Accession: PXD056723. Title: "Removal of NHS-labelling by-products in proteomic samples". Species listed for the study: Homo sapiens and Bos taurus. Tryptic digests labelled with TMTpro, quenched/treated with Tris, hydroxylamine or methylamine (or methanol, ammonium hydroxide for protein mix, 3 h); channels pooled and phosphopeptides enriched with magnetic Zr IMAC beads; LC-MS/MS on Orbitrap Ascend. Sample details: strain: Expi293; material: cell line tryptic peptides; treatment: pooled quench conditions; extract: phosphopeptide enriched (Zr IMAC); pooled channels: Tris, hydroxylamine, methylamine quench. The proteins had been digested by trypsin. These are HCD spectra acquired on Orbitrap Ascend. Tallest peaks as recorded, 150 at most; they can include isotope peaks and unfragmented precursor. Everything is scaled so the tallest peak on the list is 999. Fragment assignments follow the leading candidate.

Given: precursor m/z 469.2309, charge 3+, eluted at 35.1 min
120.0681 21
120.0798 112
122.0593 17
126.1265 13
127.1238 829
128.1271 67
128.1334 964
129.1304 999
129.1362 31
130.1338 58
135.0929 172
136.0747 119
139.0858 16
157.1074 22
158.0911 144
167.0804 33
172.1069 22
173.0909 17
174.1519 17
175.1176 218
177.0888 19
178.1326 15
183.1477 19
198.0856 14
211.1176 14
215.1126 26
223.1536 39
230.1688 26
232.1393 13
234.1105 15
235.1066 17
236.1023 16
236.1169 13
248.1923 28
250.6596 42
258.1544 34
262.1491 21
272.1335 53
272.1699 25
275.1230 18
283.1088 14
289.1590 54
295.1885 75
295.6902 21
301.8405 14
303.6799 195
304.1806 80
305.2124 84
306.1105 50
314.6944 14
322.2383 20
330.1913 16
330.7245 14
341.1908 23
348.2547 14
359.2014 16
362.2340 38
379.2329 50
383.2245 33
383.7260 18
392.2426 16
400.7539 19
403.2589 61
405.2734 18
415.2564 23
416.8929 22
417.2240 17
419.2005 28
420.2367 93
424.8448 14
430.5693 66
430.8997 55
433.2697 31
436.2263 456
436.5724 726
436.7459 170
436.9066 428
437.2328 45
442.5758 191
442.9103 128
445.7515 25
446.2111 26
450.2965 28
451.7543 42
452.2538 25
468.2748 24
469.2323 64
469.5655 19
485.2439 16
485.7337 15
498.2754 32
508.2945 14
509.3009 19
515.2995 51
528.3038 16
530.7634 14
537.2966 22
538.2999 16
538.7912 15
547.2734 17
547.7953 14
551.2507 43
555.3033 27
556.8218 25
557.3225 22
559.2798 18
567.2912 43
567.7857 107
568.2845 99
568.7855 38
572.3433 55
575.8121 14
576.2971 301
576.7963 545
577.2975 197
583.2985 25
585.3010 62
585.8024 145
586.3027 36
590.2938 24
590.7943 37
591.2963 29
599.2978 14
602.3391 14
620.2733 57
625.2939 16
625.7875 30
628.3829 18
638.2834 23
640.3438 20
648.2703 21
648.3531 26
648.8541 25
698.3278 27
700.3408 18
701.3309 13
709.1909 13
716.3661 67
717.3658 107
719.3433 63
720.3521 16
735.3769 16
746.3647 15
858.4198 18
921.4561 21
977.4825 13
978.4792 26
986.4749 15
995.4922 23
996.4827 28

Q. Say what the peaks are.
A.
F immonium: 120.0798
reporter ion: 126.1265
reporter ion: 127.1238
reporter ion: 128.1271
reporter ion: 128.1334
reporter ion: 129.1304
reporter ion: 129.1362
reporter ion: 130.1338
y1-H2O: 157.1074
y1-NH3: 158.0911
y1: 175.1176
y2-NH3: 215.1126
y2: 232.1393
y3-NH3: 272.1335
y3: 289.1590
b3 2+: 295.1885
b3 2+ isotope: 295.6902
whole tag: 305.2124
b1: 362.2340
b5-H3PO4 2+: 379.2329
a2: 405.2734
b2-H2O: 415.2564
y4-NH3: 419.2005
b2: 433.2697
y4: 436.2263
p-H3PO4 3+: 436.5724
b6-H3PO4 2+: 436.7459
p-H3PO4 3+ isotope: 436.9066
p 3+: 469.2323
p 3+ isotope: 469.5655
b6 2+: 485.7337
b8-H3PO4 2+: 538.7912
y5: 551.2507
b3-NH3: 572.3433
y6-H3PO4: 620.2733
y7-H3PO4: 719.3433
y7-H3PO4 isotope: 720.3521

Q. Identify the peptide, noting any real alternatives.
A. [TMTpro]-GARVS[Phospho]DFGGR [secure, 99%]

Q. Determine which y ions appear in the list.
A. y1, y2, y3, y4 and y5.

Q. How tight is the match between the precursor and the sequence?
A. The error is -9.0 ppm, given a calculated m/z of 469.2351.

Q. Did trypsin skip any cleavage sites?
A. 1, C-terminal to R3.

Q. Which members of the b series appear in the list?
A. b1, b2, b3 and b6.